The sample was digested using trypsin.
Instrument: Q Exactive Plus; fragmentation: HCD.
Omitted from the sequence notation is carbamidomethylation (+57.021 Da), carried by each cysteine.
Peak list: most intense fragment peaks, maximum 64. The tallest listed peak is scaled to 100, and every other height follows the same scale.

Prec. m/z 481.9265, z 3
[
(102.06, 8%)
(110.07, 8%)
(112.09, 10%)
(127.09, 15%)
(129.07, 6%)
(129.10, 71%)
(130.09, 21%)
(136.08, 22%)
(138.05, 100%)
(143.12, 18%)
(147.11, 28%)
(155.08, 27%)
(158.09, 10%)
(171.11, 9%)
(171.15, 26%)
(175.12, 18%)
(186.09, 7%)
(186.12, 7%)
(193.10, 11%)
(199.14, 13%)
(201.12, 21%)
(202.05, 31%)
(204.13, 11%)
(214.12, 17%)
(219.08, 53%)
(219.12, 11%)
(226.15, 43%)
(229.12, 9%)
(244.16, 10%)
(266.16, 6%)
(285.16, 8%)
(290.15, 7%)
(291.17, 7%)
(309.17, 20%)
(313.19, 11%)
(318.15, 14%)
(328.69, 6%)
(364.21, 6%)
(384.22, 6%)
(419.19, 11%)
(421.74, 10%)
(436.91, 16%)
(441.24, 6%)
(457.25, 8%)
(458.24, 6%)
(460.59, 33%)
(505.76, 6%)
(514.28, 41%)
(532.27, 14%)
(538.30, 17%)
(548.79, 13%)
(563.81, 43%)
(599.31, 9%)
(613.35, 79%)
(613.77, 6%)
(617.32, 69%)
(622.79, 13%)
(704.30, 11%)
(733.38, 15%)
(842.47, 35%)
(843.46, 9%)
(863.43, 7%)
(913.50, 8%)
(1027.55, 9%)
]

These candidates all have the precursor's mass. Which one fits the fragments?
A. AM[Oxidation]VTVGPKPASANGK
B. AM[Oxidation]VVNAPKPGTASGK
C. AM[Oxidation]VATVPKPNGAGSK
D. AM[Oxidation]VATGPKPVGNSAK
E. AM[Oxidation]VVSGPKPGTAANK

Candidate B, AM[Oxidation]VVNAPKPGTASGK.

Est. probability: 99%
Identified fragments: 129.10 y1-18 | 130.09 y1-17 | 147.11 y1 | 155.08 b2-64 | 186.12 y2-18 | 204.13 y2 | 219.08 b2 | 285.16 int VNA | 291.17 y3 | 309.17 y7^2 | 313.19 int VVN | 318.15 b3 | 364.21 y8-18^2 | 384.22 int VVNA | 421.74 y9^2 | 457.25 y10^2 | 458.24 y14^3 | 460.59 precursor-64^3 | 505.76 y11-17^2 | 514.28 y11^2 | 538.30 b6-64 | 563.81 y12^2 | 599.31 y7-18 | 613.35 y13^2 | 617.32 y7 | 842.47 y9 | 913.50 y10 | 1027.55 y11